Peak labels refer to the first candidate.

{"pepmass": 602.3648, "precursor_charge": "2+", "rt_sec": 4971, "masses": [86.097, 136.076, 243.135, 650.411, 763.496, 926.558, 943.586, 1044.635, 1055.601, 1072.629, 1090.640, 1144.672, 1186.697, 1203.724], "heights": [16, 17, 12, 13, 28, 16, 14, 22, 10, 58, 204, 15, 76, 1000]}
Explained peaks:
m/z 1203.72: parent
m/z 1072.63: b8
m/z 763.50: b6-NH3
m/z 1044.64: a8
m/z 136.08: Y immonium
m/z 86.10: L/I immonium
m/z 926.56: b7-NH3
m/z 943.59: b7
m/z 650.41: b5-NH3
m/z 243.14: y2-H2O
m/z 1055.60: b8-NH3
ID: RQRIILYEL - 0.90
Modifications: none
Precursor error: +1.2 ppm
Share of listed intensity explained: 80%
Bonds covered: 2 of 8
Stretches of unproven order: R1-Y7

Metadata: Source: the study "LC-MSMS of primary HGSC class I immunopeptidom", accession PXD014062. The origin of the sample is Homo sapiens. The sample: material: ovarian tumor tissue; clinical group: high-grade serous ovarian carcinoma; extract: MHC class I immunoprecipitated peptides (W6/32). Proteolytic digestion was not part of the sample preparation. Instrument: Q Exactive HF.